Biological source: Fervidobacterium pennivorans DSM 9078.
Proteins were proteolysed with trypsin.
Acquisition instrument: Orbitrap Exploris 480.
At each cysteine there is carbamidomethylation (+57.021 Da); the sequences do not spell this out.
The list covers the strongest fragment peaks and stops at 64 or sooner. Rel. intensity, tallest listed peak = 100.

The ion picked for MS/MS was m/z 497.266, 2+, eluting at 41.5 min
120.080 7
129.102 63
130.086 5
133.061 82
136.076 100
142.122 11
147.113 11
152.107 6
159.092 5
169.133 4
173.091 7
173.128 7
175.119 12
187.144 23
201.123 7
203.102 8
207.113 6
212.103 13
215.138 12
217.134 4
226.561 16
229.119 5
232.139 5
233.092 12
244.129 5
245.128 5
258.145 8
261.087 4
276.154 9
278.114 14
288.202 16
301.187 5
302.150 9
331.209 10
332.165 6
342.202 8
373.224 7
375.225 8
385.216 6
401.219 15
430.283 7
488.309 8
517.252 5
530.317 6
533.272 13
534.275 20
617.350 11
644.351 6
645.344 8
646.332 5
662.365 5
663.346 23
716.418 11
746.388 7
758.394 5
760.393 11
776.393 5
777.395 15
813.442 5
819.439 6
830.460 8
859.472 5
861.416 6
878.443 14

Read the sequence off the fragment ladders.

Precursor m/z 497.266 at 2+ works out to 992.517 Da neutral mass.

Reading the y ions from the C-terminus, with water plus a proton (19.018) as the start:
y1 147.113: +128.095 = K
y2 276.154: +129.041 = E
y3 375.225: +99.071 = V
y4 488.309: +113.084 = L/I
y5 617.350: +129.041 = E
y6 716.418: +99.068 = V
y7 830.460: +114.042 = N
The gap from the last y ion to the whole peptide (MH+) is 163.06, which corresponds to Y

The matching sequence is YNVELVEK, which has a calculated mass of 992.518 Da. Telling L from I takes more than these masses.

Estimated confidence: near certain
Fragment ions:
129.102	y1-H2O
130.086	y1-NH3
136.076	immonium Y
147.113	y1
258.145	y2-H2O
261.087	b2-NH3
276.154	y2
278.114	b2
342.202	internal VEL
375.225	y3
488.309	y4
617.350	y5
716.418	y6
813.442	y7-NH3
830.460	y7